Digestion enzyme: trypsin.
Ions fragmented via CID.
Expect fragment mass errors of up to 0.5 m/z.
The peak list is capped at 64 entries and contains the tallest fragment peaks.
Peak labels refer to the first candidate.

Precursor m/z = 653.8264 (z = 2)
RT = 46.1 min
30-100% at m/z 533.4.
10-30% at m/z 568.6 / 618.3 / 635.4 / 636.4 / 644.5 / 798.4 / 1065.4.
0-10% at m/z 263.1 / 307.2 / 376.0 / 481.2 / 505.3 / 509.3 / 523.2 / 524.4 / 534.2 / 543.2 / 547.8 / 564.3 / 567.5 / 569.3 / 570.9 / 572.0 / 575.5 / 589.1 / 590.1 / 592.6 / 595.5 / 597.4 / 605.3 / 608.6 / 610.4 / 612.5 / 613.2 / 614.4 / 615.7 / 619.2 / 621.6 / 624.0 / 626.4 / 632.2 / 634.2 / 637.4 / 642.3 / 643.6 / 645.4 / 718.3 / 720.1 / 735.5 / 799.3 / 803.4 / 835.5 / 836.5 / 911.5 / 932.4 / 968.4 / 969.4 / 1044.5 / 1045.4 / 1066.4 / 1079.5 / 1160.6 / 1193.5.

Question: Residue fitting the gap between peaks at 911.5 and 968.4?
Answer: The observed gap, 56.9, agrees with the residue mass of glycine (G), 57.0.

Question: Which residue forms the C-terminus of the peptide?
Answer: Lysine, symbol K.

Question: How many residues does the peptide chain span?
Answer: The peptide is 12 residues long.

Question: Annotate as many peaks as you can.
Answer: 307.2 (y2), 564.3 (y4), 798.4 (y6), 911.5 (y7), 968.4 (y8), 1065.4 (y9), 533.4 (y9^2+), 568.6 (y10^2+), 597.4 (y11^2+), 509.3 (b6), 1160.6 (b11), 634.2 (y5-17), 644.5 (prec-18^2+), 799.3 (y6 isotope), 969.4 (y8 isotope), 1066.4 (y9 isotope)

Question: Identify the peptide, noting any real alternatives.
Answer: IGAPGIFSQEC[+57.0215]K
Match confidence: high